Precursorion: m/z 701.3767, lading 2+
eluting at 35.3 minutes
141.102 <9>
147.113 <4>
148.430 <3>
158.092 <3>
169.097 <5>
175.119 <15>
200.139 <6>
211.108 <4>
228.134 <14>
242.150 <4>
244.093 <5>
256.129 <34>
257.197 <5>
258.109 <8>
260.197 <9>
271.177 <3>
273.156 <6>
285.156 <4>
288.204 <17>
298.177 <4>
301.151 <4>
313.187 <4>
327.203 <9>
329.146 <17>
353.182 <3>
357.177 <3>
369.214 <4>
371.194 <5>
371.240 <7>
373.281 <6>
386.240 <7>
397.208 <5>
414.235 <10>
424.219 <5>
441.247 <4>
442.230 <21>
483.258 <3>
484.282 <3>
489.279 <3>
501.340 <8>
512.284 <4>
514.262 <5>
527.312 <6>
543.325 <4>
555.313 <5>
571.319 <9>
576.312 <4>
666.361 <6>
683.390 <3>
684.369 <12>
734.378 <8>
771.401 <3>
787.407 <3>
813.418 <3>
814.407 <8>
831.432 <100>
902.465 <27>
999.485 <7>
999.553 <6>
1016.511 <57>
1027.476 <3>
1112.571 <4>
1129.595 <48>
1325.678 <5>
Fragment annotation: y1 175.12, y5 489.28, y6 576.31, y8 734.38, y9 831.43, y10 902.47, y11 1016.51, y12 1129.60, b2 273.16, b3 386.24, b5 571.32, y1-17 158.09, y9-18 813.42, y9-17 814.41, y11-17 999.49, y12-17 1112.57, b2-17 256.13, b3-17 369.21, b4-17 483.26, a5 543.33, internal AP-28 141.10, internal AP 169.10, internal LN-28 200.14, internal LN 228.13
Candidate: SK(cam)LNAPGTSGVTGR (prob. 0.50); or (cam)-SKLNAPGTSGVTGR (prob. 0.25)
These differ only in where the modification sits.

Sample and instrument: Sample conditions: organism: Cuerna striata; material: spermatostyles (pooled from several males); extract: SDS-PAGE gel slice, in-gel tryptic digest; fraction: gel slice 3. Proteins were proteolysed with trypsin. For these measurements the instrument was Orbitrap Fusion Lumos.